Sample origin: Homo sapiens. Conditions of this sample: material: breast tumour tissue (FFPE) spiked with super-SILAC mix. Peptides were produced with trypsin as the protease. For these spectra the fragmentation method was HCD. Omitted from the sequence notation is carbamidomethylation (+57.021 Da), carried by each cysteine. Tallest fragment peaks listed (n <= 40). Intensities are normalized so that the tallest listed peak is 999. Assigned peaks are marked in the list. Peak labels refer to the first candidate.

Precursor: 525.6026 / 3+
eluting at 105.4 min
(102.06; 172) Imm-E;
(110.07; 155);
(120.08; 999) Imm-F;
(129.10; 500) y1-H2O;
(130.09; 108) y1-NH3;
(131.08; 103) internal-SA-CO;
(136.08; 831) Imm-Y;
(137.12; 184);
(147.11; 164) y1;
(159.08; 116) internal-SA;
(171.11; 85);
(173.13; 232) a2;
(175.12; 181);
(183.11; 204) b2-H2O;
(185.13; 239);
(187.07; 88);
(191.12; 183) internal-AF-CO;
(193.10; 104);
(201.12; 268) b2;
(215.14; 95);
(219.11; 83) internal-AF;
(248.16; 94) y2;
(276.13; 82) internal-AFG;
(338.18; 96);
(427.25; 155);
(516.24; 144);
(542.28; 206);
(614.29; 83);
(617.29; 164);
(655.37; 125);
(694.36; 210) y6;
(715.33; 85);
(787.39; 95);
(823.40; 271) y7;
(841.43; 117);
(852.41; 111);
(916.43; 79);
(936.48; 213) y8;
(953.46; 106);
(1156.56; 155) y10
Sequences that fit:
1. ISAFGYLECSAKTK 0.99
PTMs: only the fixed ones | Theoretical neutral mass: 1573.7810 Da | Error: +3.1 ppm | Source protein: Rho-related GTP-binding protein RhoC (RHOC, P08134) | Protein positions: 151-164 | Protein's organism: Homo sapiens | Precursor neutral mass: 1573.786 Da